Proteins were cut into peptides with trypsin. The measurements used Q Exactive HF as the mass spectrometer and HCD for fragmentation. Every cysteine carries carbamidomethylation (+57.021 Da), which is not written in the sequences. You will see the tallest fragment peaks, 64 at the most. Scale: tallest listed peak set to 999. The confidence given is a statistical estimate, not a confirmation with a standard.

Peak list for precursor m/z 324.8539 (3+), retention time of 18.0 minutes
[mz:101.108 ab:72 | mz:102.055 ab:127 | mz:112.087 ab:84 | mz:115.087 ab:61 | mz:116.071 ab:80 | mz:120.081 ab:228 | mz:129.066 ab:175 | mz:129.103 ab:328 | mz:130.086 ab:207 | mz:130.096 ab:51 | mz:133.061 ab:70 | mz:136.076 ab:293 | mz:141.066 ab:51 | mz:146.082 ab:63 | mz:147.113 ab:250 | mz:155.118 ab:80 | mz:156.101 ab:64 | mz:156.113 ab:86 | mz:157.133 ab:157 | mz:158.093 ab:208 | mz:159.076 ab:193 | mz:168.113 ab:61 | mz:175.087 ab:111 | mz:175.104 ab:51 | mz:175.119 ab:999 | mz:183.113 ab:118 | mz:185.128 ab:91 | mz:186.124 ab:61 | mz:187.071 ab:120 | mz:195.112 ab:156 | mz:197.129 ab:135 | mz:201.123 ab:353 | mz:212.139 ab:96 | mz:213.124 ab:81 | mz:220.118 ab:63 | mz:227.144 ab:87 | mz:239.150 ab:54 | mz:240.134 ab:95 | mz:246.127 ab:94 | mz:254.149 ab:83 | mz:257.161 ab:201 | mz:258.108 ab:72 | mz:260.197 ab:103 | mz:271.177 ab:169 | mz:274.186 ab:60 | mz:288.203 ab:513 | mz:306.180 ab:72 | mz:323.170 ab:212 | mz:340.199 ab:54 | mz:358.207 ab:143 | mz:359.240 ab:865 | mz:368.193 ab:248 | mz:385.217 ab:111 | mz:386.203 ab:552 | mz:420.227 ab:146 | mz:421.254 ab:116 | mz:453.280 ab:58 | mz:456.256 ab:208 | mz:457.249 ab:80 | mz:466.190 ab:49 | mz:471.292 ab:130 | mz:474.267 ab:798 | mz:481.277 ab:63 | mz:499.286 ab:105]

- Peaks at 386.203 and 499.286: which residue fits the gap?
  Subtraction gives 113.083, which matches the residue mass of leucine or isoleucine (L/I) (113.084).

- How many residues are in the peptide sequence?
  The peptide is 9 residues long.

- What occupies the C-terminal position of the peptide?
  Arginine, R.

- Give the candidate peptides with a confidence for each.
  KGAEIDALR
Certainty: 99%
Alternatives: nothing close

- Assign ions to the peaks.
  175.119 -> y1, 288.203 -> y2, 359.240 -> y3, 474.267 -> y4, 186.124 -> b2, 257.161 -> b3, 386.203 -> b4, 499.286 -> b5, 158.093 -> y1-17, 271.177 -> y2-17, 456.256 -> y4-18, 385.217 -> y7-18(2+), 168.113 -> b2-18, 239.150 -> b3-18, 240.134 -> b3-17, 120.081 -> b3-18(2+), 368.193 -> b4-18, 481.277 -> b5-18, 101.108 -> a1, 358.207 -> a4, 471.292 -> a5, 129.066 -> internal-GA, 157.133 -> internal-AL-28, 159.076 -> internal-DA-28, 185.128 -> internal-AL, 187.071 -> internal-DA, 258.108 -> internal-GAE, 102.055 -> immonium E, 112.087 -> immonium R-17

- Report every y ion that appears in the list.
  y1, y2, y3 and y4.

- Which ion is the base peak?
  Peak at m/z 175.119, assigned y1: the last residue (R), charge 1+.

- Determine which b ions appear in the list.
  b2, b3, b4 and b5.

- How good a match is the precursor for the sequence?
  The error is -0.1 ppm relative to the theoretical m/z of 324.8539.